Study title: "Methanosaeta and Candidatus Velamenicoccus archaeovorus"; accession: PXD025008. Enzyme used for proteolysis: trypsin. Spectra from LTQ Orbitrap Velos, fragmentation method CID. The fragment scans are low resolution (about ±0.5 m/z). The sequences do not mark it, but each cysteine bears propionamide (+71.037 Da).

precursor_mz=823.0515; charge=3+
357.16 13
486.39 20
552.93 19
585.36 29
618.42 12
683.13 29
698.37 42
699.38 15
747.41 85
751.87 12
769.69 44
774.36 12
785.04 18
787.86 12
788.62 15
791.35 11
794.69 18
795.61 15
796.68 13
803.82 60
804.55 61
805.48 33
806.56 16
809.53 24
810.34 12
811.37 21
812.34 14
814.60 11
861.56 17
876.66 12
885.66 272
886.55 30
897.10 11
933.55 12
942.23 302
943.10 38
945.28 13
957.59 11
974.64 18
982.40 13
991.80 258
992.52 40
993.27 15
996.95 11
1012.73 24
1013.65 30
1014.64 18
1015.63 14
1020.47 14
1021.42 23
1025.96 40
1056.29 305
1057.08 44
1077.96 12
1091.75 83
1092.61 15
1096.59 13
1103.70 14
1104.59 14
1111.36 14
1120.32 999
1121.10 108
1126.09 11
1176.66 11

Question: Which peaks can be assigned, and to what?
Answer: 683.13 (y11 2+); 803.82 (y13 2+ +LE); 885.66 (y14 2+ +Y); 942.23 (y15 2+ +I); 991.80 (y16 2+ +V); 1056.29 (y17 2+ +E); 1091.75 (y18 2+ +A); 1120.32 (y19 2+ +G); 585.36 (b6); 698.37 (b7 +I); 747.41 (y12 2+ or y19 3+); 699.38 (b7 M+1)

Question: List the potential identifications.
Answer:
1. DIGAEVIYLEEMPEEERGEMK - 0.99

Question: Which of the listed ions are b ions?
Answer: b6 and b7.

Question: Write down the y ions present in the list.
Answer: y11, y13, y14, y15, y16, y17, y18 and y19.

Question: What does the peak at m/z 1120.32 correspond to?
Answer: The ion y19 2+ accounts for m/z 1120.32: the last 19 residues (GAEVIYLEEMPEEERGEMK), charge 2+.

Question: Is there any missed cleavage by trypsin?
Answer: 1 skipped, after R17.